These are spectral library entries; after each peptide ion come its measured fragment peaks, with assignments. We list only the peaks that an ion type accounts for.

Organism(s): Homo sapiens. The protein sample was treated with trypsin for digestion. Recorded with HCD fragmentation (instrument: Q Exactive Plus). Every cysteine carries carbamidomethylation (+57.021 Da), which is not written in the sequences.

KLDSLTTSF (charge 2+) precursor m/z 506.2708
(120.081 86%)[immonium F]  (161.092 5%)[int(TS-28)]  (166.086 100%)[y1]  (171.076 5%)[int(TS-18)]  (189.087 12%)[int(TS)]  (201.124 7%)[int(SL)]
(235.107 13%)[y2-18]  (242.186 3%)[b2]  (253.118 66%)[y2]  (298.141 7%)[int(LDS-18)]  (316.152 5%)[int(LDS)]  (320.686 4%)[b6-18^2+]
(357.215 11%)[b3]  (371.212 4%)[b7-18^2+]  (414.730 7%)[b8-18^2+]  (417.200 4%)[int(DSLT)]  (426.236 4%)[b4-18]  (444.245 6%)[b4]
(529.334 5%)[a5]  (539.318 8%)[b5-18]  (557.330 25%)[b5]  (640.364 22%)[b6-18]  (658.377 19%)[b6]  (731.433 5%)[a7]
(741.416 31%)[b7-18]  (759.428 23%)[b7]  (818.464 7%)[a8]  (828.450 17%)[b8-18]  (846.461 17%)[b8]
Assignment confidence: 99%

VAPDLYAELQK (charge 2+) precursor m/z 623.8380
(101.070 4%)[immonium Q]  (129.102 7%)[y1-18]  (130.086 11%)[y1-17]  (136.075 4%)[immonium Y]  (143.118 26%)[a2]  (147.112 17%)[y1]
(171.112 24%)[b2]  (185.092 17%)[int(PD-28)]  (213.087 69%)[int(PD)]  (215.140 13%)[int(EL-28)]  (225.121 5%)[int(EL-18)]  (242.149 6%)[int(LQ)]
(243.134 5%)[int(EL)]  (258.145 6%)[y2-17]  (275.171 9%)[y2]  (326.171 36%)[int(PDL)]  (388.257 17%)[y3]  (489.236 9%)[int(PDLY)]
(517.299 12%)[y4]  (538.784 100%)[y9^2+]  (588.337 44%)[y5]  (751.398 77%)[y6]  (864.478 66%)[y7]  (979.508 79%)[y8]
(1076.556 57%)[y9]  (1147.590 7%)[y10]
Assignment confidence: 99%

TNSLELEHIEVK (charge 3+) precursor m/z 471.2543
(110.071 42%)[immonium H]  (129.102 100%)[y1-18]  (130.086 44%)[y1-17]  (147.113 86%)[y1]  (198.087 20%)[b2-18]  (199.071 19%)[b2-17]
(216.098 60%)[b2]  (246.181 62%)[y2]  (357.217 29%)[y3-18]  (362.182 24%)[int(LEH-18)]  (375.222 20%)[y3]  (380.192 30%)[int(LEH)]
(488.308 36%)[y4]  (489.769 31%)[y8-18^2+]  (498.771 30%)[y8^2+]  (499.272 32%)[y8^2+ iso1]  (598.829 26%)[y10^2+]  (625.364 47%)[y5]
(647.347 24%)[y11-17^2+]  (754.406 69%)[y6]  (867.500 57%)[y7]  (996.531 72%)[y8]
Assignment confidence: 99%

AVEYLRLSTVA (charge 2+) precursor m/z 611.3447
(102.055 1%)[immonium E]  (136.075 6%)[immonium Y]  (143.118 29%)[a2]  (171.113 28%)[b2]  (189.087 1%)[int(ST)]  (265.117 5%)[int(EY-28)]
(275.104 2%)[int(EY-18)]  (293.112 5%)[int(EY)]  (300.155 25%)[b3]  (435.225 5%)[a4]  (445.205 4%)[b4-18]  (463.219 9%)[b4]
(548.307 5%)[a5]  (576.307 3%)[b5]  (602.346 4%)[parent-18^2+]  (646.388 100%)[y6]  (759.472 47%)[y7]  (904.519 2%)[y8-18]
(922.536 41%)[y8]  (1033.572 2%)[b9]  (1051.569 18%)[y9]
Assignment confidence: 95%

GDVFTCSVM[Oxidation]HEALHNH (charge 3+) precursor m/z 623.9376
(110.071 46%)[immonium H]  (120.081 56%)[immonium F]  (127.050 29%)[y2-17^2+]  (133.043 11%)[immonium C(cam)]  (156.076 90%)[y1]  (173.055 31%)[b2]
(187.107 12%)[int(SV)]  (221.128 24%)[int(FT-28)]  (244.128 14%)[a3]  (249.126 22%)[int(FT)]  (252.109 42%)[y2-18]  (253.092 25%)[y2-17]
(262.083 19%)[int(TC)]  (270.118 69%)[y2]  (272.123 94%)[b3]  (407.179 45%)[y3]  (520.263 17%)[y4]  (591.300 26%)[y5]
(595.773 38%)[y10^2+]  (667.279 24%)[y11-17^2+]  (675.784 79%)[b12^2+]  (694.314 81%)[y12-64^2+]  (717.313 17%)[y12-18^2+]  (717.800 37%)[y12-17^2+]
(720.344 26%)[y6]  (726.311 100%)[y12^2+]  (767.847 64%)[y13-64^2+]  (790.847 40%)[y13-18^2+]  (799.843 88%)[y13^2+]  (857.401 50%)[y7]
(940.435 25%)[y8-64]  (1004.434 36%)[y8]
Assignment confidence: 99%